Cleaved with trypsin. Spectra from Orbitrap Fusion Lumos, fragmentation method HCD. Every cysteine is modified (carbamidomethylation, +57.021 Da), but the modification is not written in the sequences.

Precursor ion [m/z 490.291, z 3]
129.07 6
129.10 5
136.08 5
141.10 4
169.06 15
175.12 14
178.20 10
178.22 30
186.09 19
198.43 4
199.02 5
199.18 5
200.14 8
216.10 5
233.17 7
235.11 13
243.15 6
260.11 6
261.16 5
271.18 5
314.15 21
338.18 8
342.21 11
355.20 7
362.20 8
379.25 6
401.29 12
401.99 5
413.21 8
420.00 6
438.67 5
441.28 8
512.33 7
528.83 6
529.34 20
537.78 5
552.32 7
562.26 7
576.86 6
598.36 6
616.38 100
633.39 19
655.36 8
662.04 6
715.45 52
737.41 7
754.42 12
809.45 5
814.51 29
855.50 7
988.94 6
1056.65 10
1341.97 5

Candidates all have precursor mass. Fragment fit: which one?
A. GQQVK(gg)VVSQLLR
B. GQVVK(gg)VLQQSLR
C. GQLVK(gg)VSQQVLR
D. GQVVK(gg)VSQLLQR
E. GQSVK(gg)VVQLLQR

Answer: A

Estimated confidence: 0.99
Ion assignments: [(175.12, "y(1)"), (401.29, "y(3)"), (529.34, "y(4)"), (616.38, "y(5)"), (715.45, "y(6)"), (814.51, "y(7)"), (1056.65, "y(8)"), (528.83, "y(8)(2+)"), (186.09, "b(2)"), (314.15, "b(3)"), (413.21, "b(4)"), (655.36, "b(5)"), (754.42, "b(6)"), (271.18, "y(2)-NH3"), (598.36, "y(5)-H2O"), (633.39, "y(10)-H2O(2+)"), (169.06, "b(2)-NH3"), (216.10, "internal SQ"), (342.21, "internal VK(gg)"), (441.28, "internal VK(gg)V")]